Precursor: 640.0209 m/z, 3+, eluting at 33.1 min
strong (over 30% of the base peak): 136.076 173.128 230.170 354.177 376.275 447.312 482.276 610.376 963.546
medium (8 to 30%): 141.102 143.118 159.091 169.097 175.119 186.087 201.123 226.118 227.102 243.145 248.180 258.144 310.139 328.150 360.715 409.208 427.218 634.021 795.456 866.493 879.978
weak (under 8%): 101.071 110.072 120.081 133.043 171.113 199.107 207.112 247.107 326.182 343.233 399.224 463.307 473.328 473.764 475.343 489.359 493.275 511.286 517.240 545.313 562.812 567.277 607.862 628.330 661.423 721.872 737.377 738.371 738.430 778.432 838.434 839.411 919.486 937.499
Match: SIGIGTPETVPAGQYAK(+229.16)
How sure: very strong
PTMs: a TMT 6/10/11-plex tag on K17
Formula: C83[13C]4H141N20[15N]O27
Monoisotopic mass: 1917.0410 Da
Precursor error: -0.1 ppm
Source protein: Molybdate ABC transporter substrate-binding protein (modA, A0A6P1ZHP4)
Protein positions: 135-151
Measured neutral mass: 1917.041 Da
Order not fixed by the main ion series: S1-I2, I4-V10
Peak identities:
* 101.07 = immonium Q
* 136.08 = immonium Y
* 141.10 = internal-PA-CO
* 143.12 = internal-IG-CO
* 169.10 = internal-PA
* 171.11 = internal-IG
* 173.13 = a2
* 186.09 = internal-GQ
* 199.11 = internal-TP
* 201.12 = b2
* 226.12 = internal-PAG
* 227.10 = internal-PE
* 230.17 = tag ion
* 258.14 = b3
* 310.14 = internal-TPE-H2O
* 328.15 = internal-TPE
* 354.18 = internal-PAGQ
* 376.28 = y1
* 427.22 = internal-PETV
* 447.31 = y2
* 473.76 = y7-NH3(2+)
* 482.28 = y7(2+)
* 511.29 = b6-H2O
* 517.24 = internal-PAGQY
* 610.38 = y3
* 634.02 = precursor-H2O(3+)
* 737.38 = b8-H2O
* 738.43 = y4
* 778.43 = y5-NH3
* 795.46 = y5
* 838.43 = b9-H2O
* 866.49 = y6
* 937.50 = b10-H2O
* 963.55 = y7

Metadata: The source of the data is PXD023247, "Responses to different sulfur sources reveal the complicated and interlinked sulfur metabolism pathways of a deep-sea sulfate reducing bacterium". Taxonomy: Oceanidesulfovibrio marinus. Conditions of this sample: run type: fraction series; strain: CS1; material: cells. The digest was prepared with trypsin. Tandem mass spectra were obtained on Q Exactive Plus by means of HCD fragmentation.